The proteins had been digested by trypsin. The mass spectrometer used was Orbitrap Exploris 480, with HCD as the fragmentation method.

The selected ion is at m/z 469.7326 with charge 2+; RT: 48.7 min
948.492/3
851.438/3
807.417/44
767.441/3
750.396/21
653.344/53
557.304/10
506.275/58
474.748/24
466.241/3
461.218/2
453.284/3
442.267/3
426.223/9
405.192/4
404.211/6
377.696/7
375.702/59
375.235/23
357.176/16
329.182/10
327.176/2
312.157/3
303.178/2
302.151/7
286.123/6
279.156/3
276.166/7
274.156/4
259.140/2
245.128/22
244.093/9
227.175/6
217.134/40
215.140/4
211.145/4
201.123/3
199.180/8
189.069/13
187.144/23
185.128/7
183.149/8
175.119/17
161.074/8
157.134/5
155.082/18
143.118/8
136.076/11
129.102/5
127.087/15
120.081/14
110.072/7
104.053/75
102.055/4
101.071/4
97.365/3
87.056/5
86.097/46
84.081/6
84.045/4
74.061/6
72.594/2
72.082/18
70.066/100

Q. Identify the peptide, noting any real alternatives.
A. MGPFMVTR - 0.99

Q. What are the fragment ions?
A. Imm-P (70.066), Imm-M (104.053), y6 2+ (375.702), y4 (506.275), y5 (653.344), y7 (807.417), y3 (375.235), y4-NH3 2+ (245.128), y6 (750.396), Imm-V (72.082), GP internal (155.082), y1 (175.119), GP-CO internal (127.087), Imm-F (120.081), b2 (189.069), a2 (161.074), y2 (276.166), GPF internal (302.151), Imm-T (74.061), b3 (286.123), y7 2+ (404.211), VT internal (201.123), precursor-NH3 2+ (461.218), y5 2+ (327.176), y2-NH3 (259.140)